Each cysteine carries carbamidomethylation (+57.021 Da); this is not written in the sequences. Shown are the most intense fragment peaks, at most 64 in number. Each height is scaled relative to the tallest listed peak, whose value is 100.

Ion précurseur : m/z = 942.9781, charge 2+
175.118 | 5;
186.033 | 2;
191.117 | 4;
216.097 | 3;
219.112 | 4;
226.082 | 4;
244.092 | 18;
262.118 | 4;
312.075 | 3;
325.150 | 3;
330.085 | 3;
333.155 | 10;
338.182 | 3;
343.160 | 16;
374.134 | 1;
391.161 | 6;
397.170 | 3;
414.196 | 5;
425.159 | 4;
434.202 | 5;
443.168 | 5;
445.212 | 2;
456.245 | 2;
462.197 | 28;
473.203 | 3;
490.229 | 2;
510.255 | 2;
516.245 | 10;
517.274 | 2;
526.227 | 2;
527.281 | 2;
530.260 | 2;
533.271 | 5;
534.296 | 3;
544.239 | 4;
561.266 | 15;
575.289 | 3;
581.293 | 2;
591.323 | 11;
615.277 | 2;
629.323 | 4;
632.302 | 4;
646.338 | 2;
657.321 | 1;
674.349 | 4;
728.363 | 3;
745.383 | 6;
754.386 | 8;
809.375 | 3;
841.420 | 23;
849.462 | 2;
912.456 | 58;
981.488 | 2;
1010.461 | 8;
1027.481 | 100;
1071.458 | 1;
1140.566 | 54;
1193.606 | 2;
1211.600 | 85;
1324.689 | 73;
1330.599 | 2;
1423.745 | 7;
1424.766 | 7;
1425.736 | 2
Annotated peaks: 175.12 = y1, 191.12 = a2, 216.10 = int(NE-CO), 219.11 = b2, 226.08 = int(NE-H2O), 244.09 = int(NE), 262.12 = int(FN), 325.15 = int(NEV-H2O), 333.16 = b3, 338.18 = y2, 343.16 = int(NEV), 391.16 = int(FNE), 434.20 = a4, 456.25 = int(NEVI), 462.20 = b4, 490.23 = int(FNEV), 517.27 = y4-NH3, 533.27 = a5, 544.24 = b5-NH3, 561.27 = b5, 591.32 = y5, 657.32 = b6-NH3, 674.35 = b6, 728.36 = b7-NH3, 745.38 = b7, 754.39 = y6, 841.42 = y7, 912.46 = y8, 1010.46 = y9-NH3, 1027.48 = y9, 1140.57 = y10, 1211.60 = y11, 1324.69 = y12, 1423.75 = y13
Match: AFNEVIALN[Deamidated]ASYGPVYR
Certainty: 0.99
PTMs: deamidation on N9
Formula: C87H129N21O26
Calculated mass: 1883.9418 Da
Matched intensity: 87%
Source protein: Tetratricopeptide repeat-containing protein (SAMN05444388_1117, A0A1M5T6F1)
Location: 214-230
Order not fixed by the main ion series: A1-F2, G13-V15

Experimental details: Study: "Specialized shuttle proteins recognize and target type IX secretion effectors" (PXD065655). The sample analysed here came from Flavobacterium johnsoniae. Experimental condition: strain: CJ1827 (streptomycin-resistant derivative of ATCC 17061); material: cell lysate; medium: Casitone Yeast Extract (CYE); extract: anti-GFP co-immunoprecipitation after DSSO cross-linking. Enzyme used for proteolysis: trypsin. The instrument was Q Exactive Plus. Note that fragments of known charge are reported as if singly charged.